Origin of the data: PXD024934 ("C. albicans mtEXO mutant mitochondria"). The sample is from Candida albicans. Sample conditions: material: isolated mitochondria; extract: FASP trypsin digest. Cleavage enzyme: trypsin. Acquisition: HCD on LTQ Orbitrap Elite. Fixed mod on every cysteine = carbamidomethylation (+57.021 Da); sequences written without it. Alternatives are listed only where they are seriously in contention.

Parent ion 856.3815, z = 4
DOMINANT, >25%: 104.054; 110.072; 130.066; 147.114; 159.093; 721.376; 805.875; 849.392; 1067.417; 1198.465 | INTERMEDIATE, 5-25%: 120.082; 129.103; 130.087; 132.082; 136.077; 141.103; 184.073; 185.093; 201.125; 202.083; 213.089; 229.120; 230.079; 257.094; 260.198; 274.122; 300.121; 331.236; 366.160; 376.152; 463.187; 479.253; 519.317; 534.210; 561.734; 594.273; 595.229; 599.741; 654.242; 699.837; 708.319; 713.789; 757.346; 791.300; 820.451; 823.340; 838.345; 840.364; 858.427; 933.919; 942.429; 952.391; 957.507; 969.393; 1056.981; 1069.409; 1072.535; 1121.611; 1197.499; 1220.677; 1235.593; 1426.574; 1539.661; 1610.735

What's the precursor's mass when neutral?
The neutral mass is 3421.497 Da, from (m/z − 1.00728) × 4.

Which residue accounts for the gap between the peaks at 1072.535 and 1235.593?
The gap amounts to 163.058; the matching residue is tyrosine (Y) at residue mass 163.063.

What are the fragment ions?
159.093 → Imm-W
805.875 → y(14)++
849.392 → y(15)++
1067.417 → b(9)
1198.465 → b(10)
147.114 → y(1)
104.054 → Imm-M
721.376 → y(7)
110.072 → Imm-H
1426.574 → b(12)
129.103 → y(1)-H2O
942.429 → y(16)++
213.089 → internal DP
230.079 → b(2)
130.087 → y(1)-NH3
957.507 → y(9)
136.077 → Imm-Y
260.198 → y(2)
229.120 → internal ID
1072.535 → y(10)
201.125 → internal ID-CO
202.083 → a(2)
699.837 → y(12)++
519.317 → y(5)
534.210 → b(9)++
300.121 → internal SPD
708.319 → b(6)
595.229 → b(5)
820.451 → y(8)
1610.735 → y(14)
1235.593 → y(11)
376.152 → internal PDY
713.789 → b(12)++
933.919 → y(16)-NH3++
331.236 → y(3)
274.122 → internal WS
1539.661 → b(13)
366.160 → internal PMH
599.741 → b(10)++
757.346 → y(13)++
479.253 → y(9)++
185.093 → internal SP
594.273 → internal PMHID
952.391 → b(8)
654.242 → internal PDYYD
823.340 → b(7)
791.300 → internal PDYYDH
463.187 → internal SPDY

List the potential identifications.
NDPMHIDEDMLDLWSPDYYDHVSDSTALK
Probability correct: 99%
Runners-up: none in contention

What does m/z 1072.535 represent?
What appears at m/z 1072.535 is y(10), namely the last 10 residues (DHVSDSTALK), charge 1+.